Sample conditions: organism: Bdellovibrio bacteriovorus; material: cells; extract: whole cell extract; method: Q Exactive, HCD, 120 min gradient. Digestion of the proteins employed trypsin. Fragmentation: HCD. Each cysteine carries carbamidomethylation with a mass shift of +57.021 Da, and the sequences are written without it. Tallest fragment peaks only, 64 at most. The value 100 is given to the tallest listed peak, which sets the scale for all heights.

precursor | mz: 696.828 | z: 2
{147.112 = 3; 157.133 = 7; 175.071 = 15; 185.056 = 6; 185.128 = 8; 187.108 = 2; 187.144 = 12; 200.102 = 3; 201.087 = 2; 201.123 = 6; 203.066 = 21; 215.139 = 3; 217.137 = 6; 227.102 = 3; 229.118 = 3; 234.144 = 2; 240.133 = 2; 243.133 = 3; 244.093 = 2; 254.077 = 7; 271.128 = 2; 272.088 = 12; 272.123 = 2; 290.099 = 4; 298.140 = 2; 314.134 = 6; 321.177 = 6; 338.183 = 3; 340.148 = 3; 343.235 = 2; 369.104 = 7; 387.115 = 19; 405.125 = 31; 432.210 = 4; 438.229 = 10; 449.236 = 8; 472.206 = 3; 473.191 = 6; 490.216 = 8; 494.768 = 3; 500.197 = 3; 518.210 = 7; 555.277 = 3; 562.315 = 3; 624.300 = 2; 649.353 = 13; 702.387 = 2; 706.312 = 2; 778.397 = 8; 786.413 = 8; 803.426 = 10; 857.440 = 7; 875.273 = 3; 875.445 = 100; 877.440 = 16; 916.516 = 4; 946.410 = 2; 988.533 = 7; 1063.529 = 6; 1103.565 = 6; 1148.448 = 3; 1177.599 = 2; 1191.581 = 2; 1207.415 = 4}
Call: DSSDLPESLQSSK
ID confidence: 99%
Explained intensity: 68%; Backbone bonds with an ion: 11 of 12; From protein: Transcriptional regulator (B9G79_03850, A0A1Z3N5J7); Protein positions: 102-114; Taxon: Bdellovibrio bacteriovorus; Stretches of unproven order: D1-S2
Matched peaks: y1+ at 147.112 | y2+ at 234.144 | y3+ at 321.177 | y4+ at 449.236 | y5+ at 562.315 | y6+ at 649.353 | y7+ at 778.397 | y8+ at 875.445 | y8++ at 438.229 | y9+ at 988.533 | y9++ at 494.768 | y10+ at 1103.565 | b2+ at 203.066 | b3+ at 290.099 | b4+ at 405.125 | b5+ at 518.210 | y4-NH3+ at 432.210 | y8-H2O+ at 857.440 | b2-H2O+ at 185.056 | b3-H2O+ at 272.088 | b4-H2O+ at 387.115 | b5-H2O+ at 500.197 | a2+ at 175.071 | a5+ at 490.216 | internal SL at 201.123 | internal PE at 227.102 | internal DL at 229.118 | internal PES at 314.134 | internal PESLQ at 555.277